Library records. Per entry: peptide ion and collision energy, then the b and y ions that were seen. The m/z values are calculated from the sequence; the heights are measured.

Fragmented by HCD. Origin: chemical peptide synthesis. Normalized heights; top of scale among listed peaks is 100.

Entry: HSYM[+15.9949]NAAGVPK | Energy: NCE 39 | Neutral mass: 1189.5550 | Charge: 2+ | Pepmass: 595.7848
147.11(28) [y1]
225.10(23) [b2]
244.17(100) [y2]
325.12(6) [b5²⁺]
343.23(1) [y3]
360.64(9) [b6²⁺]
388.16(6) [b3]
396.16(1) [b7²⁺]
400.26(3) [y4]
471.29(3) [y5]
535.20(4) [b4]
649.24(13) [b5]
720.28(10) [b6]
791.31(4) [b7]
848.34(20) [b8]
947.40(5) [b9]

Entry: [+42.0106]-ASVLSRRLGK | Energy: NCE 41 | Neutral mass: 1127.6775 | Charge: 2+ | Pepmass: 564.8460
147.11(37) [y1]
201.09(100) [b2]
204.13(29) [y2]
300.16(72) [b3]
317.22(13) [y3]
358.73(3) [y6²⁺]
406.74(47) [b7²⁺]
413.24(11) [b4]
415.27(4) [y7²⁺]
463.28(5) [b8²⁺]
464.81(5) [y8²⁺]
473.32(16) [y4]
491.79(59) [b9²⁺]
508.32(5) [y9²⁺]
629.42(2) [y5]
716.45(5) [y6]
829.54(4) [y7]
982.58(2) [b9]

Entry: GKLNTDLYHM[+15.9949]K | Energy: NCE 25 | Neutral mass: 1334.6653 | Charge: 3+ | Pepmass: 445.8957
147.11(5) [y1]
186.12(44) [b2]
216.11(6) [y3²⁺]
257.65(2) [b5²⁺]
294.15(19) [y2]
297.64(14) [y4²⁺]
299.21(10) [b3]
315.17(8) [b6²⁺]
354.18(32) [y5²⁺]
371.71(1) [b7²⁺]
411.69(5) [y6²⁺]
413.25(5) [b4]
431.21(43) [y3]
462.22(14) [y7²⁺]
514.30(5) [b5]
519.24(33) [y8²⁺]
521.77(14) [b9²⁺]
575.78(100) [y9²⁺]
594.27(43) [y4]
629.33(47) [b6]
707.35(17) [y5]
742.41(16) [b7]
822.38(10) [y6]
905.47(3) [b8]
923.43(12) [y7]
1037.47(3) [y8]

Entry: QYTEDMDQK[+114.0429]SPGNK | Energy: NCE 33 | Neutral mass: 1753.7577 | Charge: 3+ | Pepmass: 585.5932
147.11(10) [y1]
208.12(3) [y4²⁺]
261.16(13) [y2]
292.13(6) [b2]
318.18(12) [y3]
372.70(7) [y6²⁺]
393.18(3) [b3]
415.23(100) [y4]
436.73(3) [y7²⁺]
494.25(6) [y8²⁺]
502.26(82) [y5]
522.22(1) [b4]
559.77(8) [y9²⁺]
617.28(10) [y10²⁺]
637.25(4) [b5]
681.80(4) [y11²⁺]
732.33(8) [y12²⁺]
744.40(25) [y6]
768.29(2) [b6]
872.46(7) [y7]
883.31(2) [b7]
987.49(13) [y8]
1011.37(5) [b8]
1118.53(3) [y9]
1233.55(5) [y10]

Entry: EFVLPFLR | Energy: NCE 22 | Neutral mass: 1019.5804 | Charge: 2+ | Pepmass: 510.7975
175.12(1) [y1]
266.67(8) [y4²⁺]
277.12(12) [b2]
323.21(6) [y5²⁺]
376.19(11) [b3]
435.27(2) [y3]
489.27(2) [b4]
532.32(100) [y4]
645.41(20) [y5]
744.48(15) [y6]

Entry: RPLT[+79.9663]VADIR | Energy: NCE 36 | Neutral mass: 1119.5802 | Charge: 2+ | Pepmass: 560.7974
175.12(14) [y1]
254.16(7) [b2]
288.20(100) [y2]
367.25(2) [b3]
573.34(4) [y5]
833.39(3) [b7]